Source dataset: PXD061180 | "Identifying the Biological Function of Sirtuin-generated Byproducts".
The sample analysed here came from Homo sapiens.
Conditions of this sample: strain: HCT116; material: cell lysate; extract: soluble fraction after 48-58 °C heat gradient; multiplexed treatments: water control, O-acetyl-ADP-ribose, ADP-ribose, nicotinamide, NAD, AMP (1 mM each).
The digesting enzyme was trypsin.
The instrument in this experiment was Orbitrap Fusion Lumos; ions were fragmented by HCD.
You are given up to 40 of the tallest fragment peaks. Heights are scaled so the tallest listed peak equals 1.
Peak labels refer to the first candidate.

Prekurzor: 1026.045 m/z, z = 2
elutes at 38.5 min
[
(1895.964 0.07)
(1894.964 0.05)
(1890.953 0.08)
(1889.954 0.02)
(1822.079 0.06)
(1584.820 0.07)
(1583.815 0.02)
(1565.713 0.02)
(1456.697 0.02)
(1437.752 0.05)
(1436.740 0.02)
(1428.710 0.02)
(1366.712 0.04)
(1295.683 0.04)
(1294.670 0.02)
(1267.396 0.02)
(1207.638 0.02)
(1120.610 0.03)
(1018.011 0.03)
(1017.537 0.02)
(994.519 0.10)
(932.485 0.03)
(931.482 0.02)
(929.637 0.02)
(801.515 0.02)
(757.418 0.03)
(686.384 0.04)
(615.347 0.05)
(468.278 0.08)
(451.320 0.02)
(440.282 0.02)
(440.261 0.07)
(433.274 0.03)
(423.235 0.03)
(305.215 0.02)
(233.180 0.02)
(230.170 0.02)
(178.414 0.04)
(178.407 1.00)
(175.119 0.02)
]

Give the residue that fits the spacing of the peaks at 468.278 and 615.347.
The residue mass of phenylalanine (F) is 147.068, which matches the gap of 147.069.

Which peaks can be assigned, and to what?
175.119 → y1
440.261 → y4
1120.610 → y11
1207.638 → y12
1294.670 → y13
1436.740 → y15
1583.815 → y16
468.278 → b1
615.347 → b2
686.384 → b3
757.418 → b4
931.482 → b6
423.235 → y4-NH3
440.282 → a1
1017.537 → precursor-NH3++
305.215 → cleaved tag

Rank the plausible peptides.
[TMTpro]-YFAASSPTSPNALPPAR
Estimated confidence: near certain, 99%
Runners-up: none

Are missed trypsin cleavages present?
It has none.

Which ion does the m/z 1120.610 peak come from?
Peak at m/z 1120.610, assigned y11: the last 11 residues (PTSPNALPPAR), charge 1+.

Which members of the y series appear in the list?
y1, y4, y11, y12, y13, y15 and y16.

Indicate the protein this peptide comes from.
Nuclear pore membrane glycoprotein 210 (NUP210, Q8TEM1), residues 1855 to 1871.